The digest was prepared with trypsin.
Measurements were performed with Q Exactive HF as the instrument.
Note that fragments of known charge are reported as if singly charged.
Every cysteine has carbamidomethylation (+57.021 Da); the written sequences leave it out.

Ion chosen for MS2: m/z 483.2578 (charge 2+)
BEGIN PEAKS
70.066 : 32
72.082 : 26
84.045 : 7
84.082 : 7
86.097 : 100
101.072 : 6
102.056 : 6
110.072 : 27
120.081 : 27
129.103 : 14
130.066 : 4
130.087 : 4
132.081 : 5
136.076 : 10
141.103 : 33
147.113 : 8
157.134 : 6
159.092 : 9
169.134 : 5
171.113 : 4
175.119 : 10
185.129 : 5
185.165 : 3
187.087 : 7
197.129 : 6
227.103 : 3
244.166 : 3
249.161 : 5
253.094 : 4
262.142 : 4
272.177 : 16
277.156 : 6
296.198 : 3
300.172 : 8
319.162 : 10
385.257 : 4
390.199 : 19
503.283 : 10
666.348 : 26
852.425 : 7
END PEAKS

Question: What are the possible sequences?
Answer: LWYLAGDK [almost certain, 99%]

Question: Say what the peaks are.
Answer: imm K-NH3 at 84.082 | imm L/I at 86.097 | y1-H2O+ at 129.103 | y1-NH3+ at 130.087 | imm Y at 136.076 | y1+ at 147.113 | int LA-CO at 157.134 | imm W at 159.092 | int LA at 185.129 | int YL-CO at 249.161 | y2+ at 262.142 | a2+ at 272.177 | int YL at 277.156 | b2+ at 300.172 | y3+ at 319.162 | y4+ at 390.199 | y5+ at 503.283 | y6+ at 666.348 | y7+ at 852.425

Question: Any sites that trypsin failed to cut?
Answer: Count: 0.

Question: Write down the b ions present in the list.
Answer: b2.

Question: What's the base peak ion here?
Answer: The ion imm L/I accounts for m/z 86.097: the immonium ion of leucine or isoleucine.